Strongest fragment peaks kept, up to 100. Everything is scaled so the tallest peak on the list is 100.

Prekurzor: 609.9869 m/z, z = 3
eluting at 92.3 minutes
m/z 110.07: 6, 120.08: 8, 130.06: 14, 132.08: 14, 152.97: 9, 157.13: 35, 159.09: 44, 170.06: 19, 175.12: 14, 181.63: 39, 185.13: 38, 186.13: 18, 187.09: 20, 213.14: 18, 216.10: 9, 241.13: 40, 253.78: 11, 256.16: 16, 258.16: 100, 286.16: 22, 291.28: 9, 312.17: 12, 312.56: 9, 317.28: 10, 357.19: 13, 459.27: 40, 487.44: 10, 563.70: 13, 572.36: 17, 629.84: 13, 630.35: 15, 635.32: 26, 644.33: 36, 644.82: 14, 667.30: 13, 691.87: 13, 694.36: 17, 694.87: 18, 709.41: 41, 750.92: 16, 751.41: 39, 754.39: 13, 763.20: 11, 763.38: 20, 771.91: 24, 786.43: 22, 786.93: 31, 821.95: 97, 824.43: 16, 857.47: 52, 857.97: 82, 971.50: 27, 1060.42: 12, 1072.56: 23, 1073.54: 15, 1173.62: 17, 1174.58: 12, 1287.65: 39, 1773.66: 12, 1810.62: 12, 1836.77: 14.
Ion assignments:
- 175.12: y1 +R
- 459.27: y5
- 572.36: y6 +I
- 709.41: y7 +H
- 824.43: y8 +D
- 971.50: y9 +F
- 1072.56: y10 +T
- 1173.62: y11 +T
- 1287.65: y12 +N
- 644.33: y12++
- 771.91: y15++ +AAI
- 286.16: b2 +WV
- 357.19: b3 +A
- 635.32: y12-H2O++
- 691.87: y13-H2O++
- 258.16: a2
- 256.16: int(AAI)
- 110.07: H immonium
- 120.08: F immonium
- 159.09: W immonium
Peptide matches:
* WVAAINTTFDHIGGGLR [very high, 99%]
Modifications: none | Mass error: -2.1 ppm | Explained intensity: 38% | Cleavages seen: 11 of 16 | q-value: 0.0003 | Neutral mass: 1826.939 Da | Order taken from the database: W1-V2, A4-I5, G13-L16

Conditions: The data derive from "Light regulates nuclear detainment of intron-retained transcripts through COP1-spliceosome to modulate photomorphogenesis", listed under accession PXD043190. Sampled organism(s): Arabidopsis thaliana. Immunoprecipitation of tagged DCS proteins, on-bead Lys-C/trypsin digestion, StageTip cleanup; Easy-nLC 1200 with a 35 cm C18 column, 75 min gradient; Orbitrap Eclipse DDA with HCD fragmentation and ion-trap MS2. Digestion enzyme: trypsin. Precursors were fragmented using HCD.